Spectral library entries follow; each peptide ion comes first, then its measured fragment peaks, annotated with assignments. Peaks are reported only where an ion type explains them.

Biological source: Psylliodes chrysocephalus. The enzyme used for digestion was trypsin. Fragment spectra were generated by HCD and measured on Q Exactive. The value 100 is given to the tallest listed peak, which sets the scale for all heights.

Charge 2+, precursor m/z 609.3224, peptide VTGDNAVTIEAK
-----
- 173.13; 100 [a2]
- 1017.52; 75 [y10]
- 201.12; 65 [b2]
- 561.33; 49 [y5]
- 660.39; 40 [y6]
- 147.11; 34 [y1]
- 218.15; 27 [y2]
- 1118.57; 24 [y11]
- 129.10; 21 [y1-18]
- 731.43; 19 [y7]
- 347.19; 18 [y3]
- 845.48; 17 [y8]
- 460.27; 14 [y4]
- 559.79; 14 [y11(2+)]
- 130.09; 14 [y1-17]
- 274.10; 13 [TGD internal]
- 960.51; 12 [y9]
- 86.10; 12 [immonium L/I]
- 159.08; 11 [TG internal]
- 183.11; 11 [b2-18]
- 84.08; 10 [immonium K-17]
- 541.23; 10 [b6-17]
- 240.13; 10 [b3-18]
- 329.18; 9 [y3-18]
- 102.06; 8 [immonium E]
- 558.25; 8 [b6]
- 200.14; 7 [y2-18]
- 551.28; 7 [y11-17(2+)]
-----
Confidence in the match: firm